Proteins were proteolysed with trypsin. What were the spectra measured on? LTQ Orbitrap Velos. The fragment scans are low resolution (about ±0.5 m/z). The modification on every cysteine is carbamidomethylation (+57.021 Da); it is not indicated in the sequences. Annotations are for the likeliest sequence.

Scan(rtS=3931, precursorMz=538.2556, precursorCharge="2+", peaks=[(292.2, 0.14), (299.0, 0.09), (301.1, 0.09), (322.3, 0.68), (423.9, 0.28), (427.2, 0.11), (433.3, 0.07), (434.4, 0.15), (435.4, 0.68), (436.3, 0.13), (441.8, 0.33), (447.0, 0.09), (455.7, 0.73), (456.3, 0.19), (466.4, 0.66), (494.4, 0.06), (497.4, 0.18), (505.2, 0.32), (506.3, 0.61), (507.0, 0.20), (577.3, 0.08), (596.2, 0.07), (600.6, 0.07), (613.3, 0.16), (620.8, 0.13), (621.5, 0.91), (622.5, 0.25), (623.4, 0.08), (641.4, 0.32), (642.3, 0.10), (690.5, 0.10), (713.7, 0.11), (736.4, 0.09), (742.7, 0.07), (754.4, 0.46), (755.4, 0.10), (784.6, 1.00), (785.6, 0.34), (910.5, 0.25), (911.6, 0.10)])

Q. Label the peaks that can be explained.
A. 322.3 = y2, 435.4 = y3, 621.5 = y4, 784.6 = y5, 466.4 = y6^2, 292.2 = b3, 641.4 = b5, 754.4 = b6, 910.5 = b7, 736.4 = b6-18, 427.2 = a4, 613.3 = a5, 436.3 = y3 isotope, 622.5 = y4 isotope, 642.3 = b5 isotope, 755.4 = b6 isotope, 785.6 = y5 isotope, 911.6 = b7 isotope

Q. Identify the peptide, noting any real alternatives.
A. {"SGM[+15.9949]YWIRF": "99%"}

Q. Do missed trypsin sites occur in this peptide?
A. The enzyme failed to cut after R7, giving a count of 1.

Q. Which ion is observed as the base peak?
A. The ion at m/z 784.6 is y5, corresponding to the last 5 residues (YWIRF), charge 1+.

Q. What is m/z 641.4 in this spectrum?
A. mz=641.4; ion=b5; description=the first 5 residues (SGMYW), charge 1+